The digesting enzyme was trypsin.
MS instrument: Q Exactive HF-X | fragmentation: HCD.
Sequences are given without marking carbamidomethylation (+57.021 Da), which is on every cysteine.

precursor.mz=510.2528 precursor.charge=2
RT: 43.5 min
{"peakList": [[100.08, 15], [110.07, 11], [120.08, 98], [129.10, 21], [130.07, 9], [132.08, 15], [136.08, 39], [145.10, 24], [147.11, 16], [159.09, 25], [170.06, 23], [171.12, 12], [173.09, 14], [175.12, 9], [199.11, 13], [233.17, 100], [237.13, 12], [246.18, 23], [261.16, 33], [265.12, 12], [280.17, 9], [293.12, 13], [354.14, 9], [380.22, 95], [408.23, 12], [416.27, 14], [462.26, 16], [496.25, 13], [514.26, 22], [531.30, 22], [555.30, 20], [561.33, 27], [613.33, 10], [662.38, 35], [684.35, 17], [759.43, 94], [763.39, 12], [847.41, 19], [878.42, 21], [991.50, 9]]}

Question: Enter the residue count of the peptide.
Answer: Residue count: 8.

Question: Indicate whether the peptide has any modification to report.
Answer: None to report.

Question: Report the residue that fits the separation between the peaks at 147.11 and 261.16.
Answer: The gap equals 114.05 and corresponds to asparagine (N), which has a residue mass of 114.04.

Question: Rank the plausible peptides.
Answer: ATYEFFNK (firm, 99%)

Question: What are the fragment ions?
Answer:
  120.08 Imm-F
  129.10 y(1)-H2O
  136.08 Imm-Y
  145.10 a(2)
  147.11 y(1)
  173.09 b(2)
  261.16 y(2)
  408.23 y(3)
  555.30 y(4)
  684.35 y(5)
  847.41 y(6)
Looks chimeric with: WTDHIDTMDQLR, 3+, precursor 510.91. Ions: y(1) 175.12, y(3) 416.27, y(4) 531.30, y(6) 763.39, y(7) 878.42, y(8) 991.50